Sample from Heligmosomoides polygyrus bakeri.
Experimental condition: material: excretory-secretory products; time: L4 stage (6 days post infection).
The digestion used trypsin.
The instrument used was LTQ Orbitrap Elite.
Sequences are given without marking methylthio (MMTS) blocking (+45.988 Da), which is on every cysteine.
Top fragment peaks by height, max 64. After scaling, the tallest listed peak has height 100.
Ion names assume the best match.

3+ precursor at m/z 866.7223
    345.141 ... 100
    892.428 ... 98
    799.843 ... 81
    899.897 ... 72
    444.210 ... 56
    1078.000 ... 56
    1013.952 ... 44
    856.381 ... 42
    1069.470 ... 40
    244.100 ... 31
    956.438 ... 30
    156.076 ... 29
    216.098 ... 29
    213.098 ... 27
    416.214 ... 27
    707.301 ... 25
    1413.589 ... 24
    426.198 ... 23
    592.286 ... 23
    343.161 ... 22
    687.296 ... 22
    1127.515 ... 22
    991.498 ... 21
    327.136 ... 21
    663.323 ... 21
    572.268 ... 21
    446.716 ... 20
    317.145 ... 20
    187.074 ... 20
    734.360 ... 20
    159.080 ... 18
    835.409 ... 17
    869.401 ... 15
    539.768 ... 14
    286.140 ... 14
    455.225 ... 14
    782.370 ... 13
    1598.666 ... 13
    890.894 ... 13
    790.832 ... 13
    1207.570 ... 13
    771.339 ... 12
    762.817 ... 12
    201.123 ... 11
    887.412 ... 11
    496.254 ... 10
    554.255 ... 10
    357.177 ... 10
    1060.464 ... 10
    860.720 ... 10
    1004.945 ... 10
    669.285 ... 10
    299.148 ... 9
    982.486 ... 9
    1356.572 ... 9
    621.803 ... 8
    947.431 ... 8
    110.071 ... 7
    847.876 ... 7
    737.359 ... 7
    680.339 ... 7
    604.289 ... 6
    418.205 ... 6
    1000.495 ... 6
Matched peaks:
mz,ion
156.076,y1
213.098,y2
455.225,y4
592.286,y5
663.323,y6
734.360,y7
835.409,y8
418.205,y8++
892.428,y9
446.716,y9++
991.498,y10
496.254,y10++
539.768,y11++
1207.570,y12
604.289,y12++
1356.572,y13
1413.589,y14
707.301,y14++
1598.666,y16
799.843,y16++
856.381,y17++
899.897,y18++
956.438,y19++
1013.952,y20++
1127.515,y22++
216.098,b3
345.141,b4
444.210,b5
572.268,b6
687.296,b7
887.412,b9
1000.495,b10
762.817,y15-NH3++
790.832,y16-H2O++
847.876,y17-NH3++
890.894,y18-H2O++
947.431,y19-H2O++
1004.945,y20-H2O++
1069.470,y21-NH3++
426.198,b5-H2O
554.255,b6-H2O
669.285,b7-H2O
782.370,b8-H2O
869.401,b9-H2O
982.486,b10-H2O
317.145,a4
416.214,a5
860.720,p-H2O+++
201.123,LS internal
286.140,GEV internal
343.161,VQD internal
357.177,EVQ internal
110.071,imm. H
Interpretation: TGGEVQDLSLGQGCESVGTAAHELGH, very strong
Formula: C105H168N32O41S2; Backbone bonds with an ion: 21 of 25; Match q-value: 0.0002; Measured neutral mass: 2597.145 Da; Peptide ends: one end was not made by the enzyme